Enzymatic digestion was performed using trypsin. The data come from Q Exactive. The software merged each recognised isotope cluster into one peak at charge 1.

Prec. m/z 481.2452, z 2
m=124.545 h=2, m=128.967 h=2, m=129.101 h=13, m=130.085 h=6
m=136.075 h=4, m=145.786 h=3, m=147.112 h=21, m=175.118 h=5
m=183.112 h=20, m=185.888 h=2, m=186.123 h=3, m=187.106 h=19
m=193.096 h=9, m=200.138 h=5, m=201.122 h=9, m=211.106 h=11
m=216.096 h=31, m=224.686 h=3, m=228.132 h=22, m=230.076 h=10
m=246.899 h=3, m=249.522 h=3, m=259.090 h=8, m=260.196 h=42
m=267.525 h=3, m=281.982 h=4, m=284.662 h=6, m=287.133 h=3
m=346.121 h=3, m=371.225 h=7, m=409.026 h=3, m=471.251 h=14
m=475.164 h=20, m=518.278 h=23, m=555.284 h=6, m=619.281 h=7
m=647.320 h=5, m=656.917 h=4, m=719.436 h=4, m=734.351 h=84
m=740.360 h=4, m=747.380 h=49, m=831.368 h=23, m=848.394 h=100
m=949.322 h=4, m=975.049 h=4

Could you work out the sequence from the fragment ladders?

For the precursor at m/z 481.2452 in charge state 2+, the neutral mass is 960.476 Da.

With water plus a proton (19.018) as the starting point, the y ladder from the C-terminus reads:
y1 147.112: +128.094 = K
y2 260.196: +113.084 = L/I
y4 518.278: +258.082 = a mass that would fit E + E
y5 647.320: +129.042 = E
y6 734.351: +87.031 = S
y7 848.394: +114.043 = N
Gap from the last y ion to MH+: 113.09 = L/I

The steps fix LNSE{258.082}LK, where a mass stands for residues that they leave open. L stands for leucine or isoleucine, which have the same mass.

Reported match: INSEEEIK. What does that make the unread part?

- EE: calculated 258.085, observed 258.082
Calculated mass 960.476 Da; observed 960.476 Da.

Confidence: near certain, 99%
Fragment matches: 848.394: y7, 734.351: y6, 260.196: y2, 831.368: y7-NH3, 518.278: y4, 228.132: b2, 147.112: y1, 475.164: internal-SEEE, 129.101: y1-H2O, 211.106: b2-NH3, 259.090: internal-EE, 371.225: y3-H2O, 130.085: y1-NH3, 647.320: y5, 200.138: a2, 346.121: internal-SEE